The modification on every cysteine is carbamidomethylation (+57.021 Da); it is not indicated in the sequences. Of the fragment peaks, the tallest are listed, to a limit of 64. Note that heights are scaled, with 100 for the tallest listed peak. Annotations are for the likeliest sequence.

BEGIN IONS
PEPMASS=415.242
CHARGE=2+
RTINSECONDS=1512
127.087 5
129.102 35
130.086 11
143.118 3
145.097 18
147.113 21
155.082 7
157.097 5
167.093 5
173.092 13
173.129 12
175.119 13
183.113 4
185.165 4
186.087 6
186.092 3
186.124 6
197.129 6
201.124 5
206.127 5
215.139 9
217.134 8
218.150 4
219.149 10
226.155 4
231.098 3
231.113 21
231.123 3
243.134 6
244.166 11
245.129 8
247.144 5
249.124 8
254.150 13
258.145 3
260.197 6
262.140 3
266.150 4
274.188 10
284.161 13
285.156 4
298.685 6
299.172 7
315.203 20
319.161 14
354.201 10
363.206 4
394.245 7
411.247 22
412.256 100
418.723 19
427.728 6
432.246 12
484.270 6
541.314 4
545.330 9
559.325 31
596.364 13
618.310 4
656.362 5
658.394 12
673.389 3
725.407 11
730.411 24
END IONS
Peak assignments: {"129.102": "a2", "130.086": "y1-NH3", "147.113": "y1", "157.097": "b2", "262.140": "y2", "285.156": "b3", "299.172": "int. GQL", "319.161": "y3", "412.256": "int. GQLL", "432.246": "y4", "545.330": "y5", "656.362": "y6-NH3", "673.389": "y6", "730.411": "y7"}
Peptide candidates:
1. VGQLLGDK, 99%
Mods: none | Molecular formula: C36H64N10O12 | Calculated monoisotopic mass: 828.4705 Da | Bond coverage: 7 of 7 | Source protein: Acetolactate synthase (ilvI, A0AA86ALN4) | Protein positions: 375-382 | Measured neutral mass: 828.469 Da | Order not shown by the fragments: none

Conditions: Species listed for the study: Sulfurospirillum multivorans and Sulfurospirillum cavolei NBRC 109482. Proteomics of Sulfurospirillum multivorans and Sulfurospirillum cavolei to study fermentative hydrogen production. Cells were grown on pyruvate alone (fermentation) or pyruvate with fumarate as electron acceptor (respiration), and their proteomes were compared to identify the hydrogenase and enzymes involved in fermentation. Sample conditions: material: cells; extract: crude extract, short SDS gel cleanup. Enzyme used for proteolysis: trypsin. Data were collected with HCD fragmentation on Orbitrap Fusion.